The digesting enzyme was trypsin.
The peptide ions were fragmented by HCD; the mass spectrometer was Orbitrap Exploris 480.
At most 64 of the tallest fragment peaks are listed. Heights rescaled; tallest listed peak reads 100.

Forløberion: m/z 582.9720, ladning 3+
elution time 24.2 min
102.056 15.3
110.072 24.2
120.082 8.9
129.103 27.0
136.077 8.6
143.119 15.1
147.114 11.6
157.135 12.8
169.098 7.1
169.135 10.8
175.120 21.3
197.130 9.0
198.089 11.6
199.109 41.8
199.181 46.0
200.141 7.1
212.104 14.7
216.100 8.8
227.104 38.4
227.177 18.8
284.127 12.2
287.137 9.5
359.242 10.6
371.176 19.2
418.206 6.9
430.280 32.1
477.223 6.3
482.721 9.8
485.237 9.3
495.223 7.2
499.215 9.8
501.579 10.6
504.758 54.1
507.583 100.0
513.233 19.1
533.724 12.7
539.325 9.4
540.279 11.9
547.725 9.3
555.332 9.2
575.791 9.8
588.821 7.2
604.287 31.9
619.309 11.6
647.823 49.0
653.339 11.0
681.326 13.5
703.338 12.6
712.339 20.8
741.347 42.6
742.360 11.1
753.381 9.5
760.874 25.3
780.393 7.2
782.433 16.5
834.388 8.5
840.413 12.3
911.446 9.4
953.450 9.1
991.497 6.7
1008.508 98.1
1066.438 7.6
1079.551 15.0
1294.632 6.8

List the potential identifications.
ILPEGSAAPAVHWNER (0.99)

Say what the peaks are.
175.12 y1, 418.21 y3, 604.29 y4, 741.35 y5, 371.18 y5(2+), 840.41 y6, 911.45 y7, 1008.51 y8, 504.76 y8(2+), 1079.55 y9, 540.28 y9(2+), 575.79 y10(2+), 619.31 y11(2+), 1294.63 y12, 647.82 y12(2+), 712.34 y13(2+), 760.87 y14(2+), 507.58 y14(3+), 227.18 b2, 287.14 y2-NH3, 703.34 y13-H2O(2+), 199.18 a2, 169.10 int(AP), 198.09 int(GSA-H2O), 199.11 int(PE-CO), 216.10 int(GSA), 227.10 int(PE), 284.13 int(PEG), 513.23 int(PEGSAA), 102.06 Imm-E, 110.07 Imm-H